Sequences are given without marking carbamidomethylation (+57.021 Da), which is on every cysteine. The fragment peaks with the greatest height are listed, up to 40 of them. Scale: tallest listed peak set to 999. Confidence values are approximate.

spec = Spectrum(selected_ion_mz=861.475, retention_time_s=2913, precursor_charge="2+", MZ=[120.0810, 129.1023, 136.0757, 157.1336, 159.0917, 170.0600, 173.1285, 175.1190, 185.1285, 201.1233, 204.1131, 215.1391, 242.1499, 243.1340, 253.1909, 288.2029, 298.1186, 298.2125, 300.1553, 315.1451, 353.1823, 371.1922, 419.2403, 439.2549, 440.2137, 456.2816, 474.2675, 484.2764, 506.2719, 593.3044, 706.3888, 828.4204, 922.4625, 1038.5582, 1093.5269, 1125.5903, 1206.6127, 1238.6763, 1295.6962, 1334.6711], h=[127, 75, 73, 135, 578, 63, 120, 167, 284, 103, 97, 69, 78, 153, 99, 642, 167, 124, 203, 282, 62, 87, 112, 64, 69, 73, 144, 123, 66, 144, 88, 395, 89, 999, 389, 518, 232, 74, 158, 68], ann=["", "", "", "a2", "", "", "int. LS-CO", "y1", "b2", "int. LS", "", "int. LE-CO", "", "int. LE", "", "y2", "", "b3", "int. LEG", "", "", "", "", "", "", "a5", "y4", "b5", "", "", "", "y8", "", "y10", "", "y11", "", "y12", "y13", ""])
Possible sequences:
  ALLEGLSPLPAADADIR - 99%
Elemental formula: C76H128N20O25
Matched intensity: 59%
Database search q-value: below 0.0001
Taxon: Aliivibrio salmonicida
Observed mass: 1720.935 Da

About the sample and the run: The sample analysed here came from Aliivibrio salmonicida LFI1238. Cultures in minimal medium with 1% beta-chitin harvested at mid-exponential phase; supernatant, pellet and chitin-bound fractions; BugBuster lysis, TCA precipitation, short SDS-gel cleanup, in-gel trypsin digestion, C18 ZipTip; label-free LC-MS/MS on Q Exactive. Sample details: strain: LFI1238; medium: minimal medium with 1% beta-chitin as sole carbon source; time: mid-exponential phase. The proteins were cleaved with trypsin. The instrument in this experiment was Q Exactive; ions were fragmented by HCD.